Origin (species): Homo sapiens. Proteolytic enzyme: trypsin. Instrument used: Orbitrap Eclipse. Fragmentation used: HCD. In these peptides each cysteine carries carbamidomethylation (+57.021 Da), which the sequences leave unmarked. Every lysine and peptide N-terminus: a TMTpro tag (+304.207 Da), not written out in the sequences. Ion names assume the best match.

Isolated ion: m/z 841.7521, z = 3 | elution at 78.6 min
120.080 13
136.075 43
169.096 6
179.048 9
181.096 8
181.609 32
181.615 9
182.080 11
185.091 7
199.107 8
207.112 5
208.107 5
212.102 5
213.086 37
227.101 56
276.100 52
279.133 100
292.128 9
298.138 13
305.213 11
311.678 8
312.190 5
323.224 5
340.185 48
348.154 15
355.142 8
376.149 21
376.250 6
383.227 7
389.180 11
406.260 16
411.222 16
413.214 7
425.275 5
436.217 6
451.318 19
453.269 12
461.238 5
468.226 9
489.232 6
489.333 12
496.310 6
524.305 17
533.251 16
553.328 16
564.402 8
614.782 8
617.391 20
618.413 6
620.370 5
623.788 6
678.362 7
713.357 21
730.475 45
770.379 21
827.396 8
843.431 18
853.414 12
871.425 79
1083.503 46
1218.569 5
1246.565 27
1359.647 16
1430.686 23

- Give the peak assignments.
  - y1, 182.080
- y2, 279.133
- b1, 406.260
- b2, 553.328
- b3, 713.357
- b4, 770.379
- b5, 871.425
- b7, 1083.503
- b8, 1246.565
- b9, 1359.647
- b10, 1430.686
- y3-H2O, 389.180
- b5-H2O, 853.414
- a5, 843.431
- a8, 1218.569
- int APE, 298.138
- int PEI, 340.185
- int PDY, 376.149
- int IAPE, 411.222
- int PEII, 453.269
- int PDYI, 489.232
- int PEIIA, 524.305
- immonium F, 120.080
- immonium Y, 136.075
- cleaved tag, 305.213

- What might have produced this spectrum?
  1. TFCGTPDYIAPEIIAYQPY (99%)

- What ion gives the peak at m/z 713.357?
  You are looking at b3 at m/z 713.357, which corresponds to the first 3 residues (TFC), charge 1+.

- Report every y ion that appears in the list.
  y1 and y2.

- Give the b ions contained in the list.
  b1, b2, b3, b4, b5, b7, b8, b9 and b10.

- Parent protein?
  Protein kinase C alpha type (PRKCA, P17252), residues 497 to 515; the same sequence is also encoded elsewhere (other genes: 2).